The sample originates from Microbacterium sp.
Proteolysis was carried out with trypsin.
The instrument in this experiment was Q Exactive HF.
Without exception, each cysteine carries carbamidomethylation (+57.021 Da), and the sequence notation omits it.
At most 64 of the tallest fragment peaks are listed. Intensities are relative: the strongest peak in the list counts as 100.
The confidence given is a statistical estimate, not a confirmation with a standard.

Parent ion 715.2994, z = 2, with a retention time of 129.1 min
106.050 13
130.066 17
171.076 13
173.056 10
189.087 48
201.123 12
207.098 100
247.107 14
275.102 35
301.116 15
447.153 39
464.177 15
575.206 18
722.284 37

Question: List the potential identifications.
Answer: [Gln->pyro-Glu]-QYGDQFDWTVTS, near certain, 99%

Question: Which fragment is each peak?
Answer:
106.050  y1
173.056  GD internal
189.087  y2-H2O
201.123  TV internal
207.098  y2
247.107  a2
275.102  b2
301.116  GDQ internal
447.153  b4
464.177  YGDQ internal
575.206  b5
722.284  b6

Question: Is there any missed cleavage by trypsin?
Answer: None.